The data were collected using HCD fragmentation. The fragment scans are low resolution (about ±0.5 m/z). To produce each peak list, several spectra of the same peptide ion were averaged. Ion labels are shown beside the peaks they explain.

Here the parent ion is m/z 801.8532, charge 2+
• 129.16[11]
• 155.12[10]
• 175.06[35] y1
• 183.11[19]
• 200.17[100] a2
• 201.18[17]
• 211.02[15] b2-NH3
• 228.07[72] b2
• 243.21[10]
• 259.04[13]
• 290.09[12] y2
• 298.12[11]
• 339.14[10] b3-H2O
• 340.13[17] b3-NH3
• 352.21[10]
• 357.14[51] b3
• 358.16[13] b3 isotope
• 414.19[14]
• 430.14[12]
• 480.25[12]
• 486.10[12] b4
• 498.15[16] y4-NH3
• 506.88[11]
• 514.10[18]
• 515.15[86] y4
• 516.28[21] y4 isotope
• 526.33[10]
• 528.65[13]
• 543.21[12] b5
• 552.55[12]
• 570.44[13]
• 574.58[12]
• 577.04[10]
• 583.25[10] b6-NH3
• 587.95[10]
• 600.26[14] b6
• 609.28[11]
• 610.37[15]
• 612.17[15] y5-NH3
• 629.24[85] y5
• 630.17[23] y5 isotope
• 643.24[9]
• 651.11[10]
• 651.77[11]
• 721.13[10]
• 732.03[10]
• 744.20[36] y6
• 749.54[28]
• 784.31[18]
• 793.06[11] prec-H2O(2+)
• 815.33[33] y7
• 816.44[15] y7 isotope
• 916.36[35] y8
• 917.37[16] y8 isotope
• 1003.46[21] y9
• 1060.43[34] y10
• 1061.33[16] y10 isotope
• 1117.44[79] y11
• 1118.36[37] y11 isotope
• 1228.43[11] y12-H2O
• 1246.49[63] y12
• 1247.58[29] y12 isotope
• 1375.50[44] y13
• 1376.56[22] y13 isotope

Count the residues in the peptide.
It contains 15 residues.

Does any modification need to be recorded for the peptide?
No, none.

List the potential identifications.
NLEEGGSTADNPQDR, near certain

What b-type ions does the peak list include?
b2, b3, b4, b5 and b6.

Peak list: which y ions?
y1, y2, y4, y5, y6, y7, y8, y9, y10, y11, y12 and y13.

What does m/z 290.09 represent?
You are looking at y2 at m/z 290.09, which corresponds to the last 2 residues (DR), charge 1+.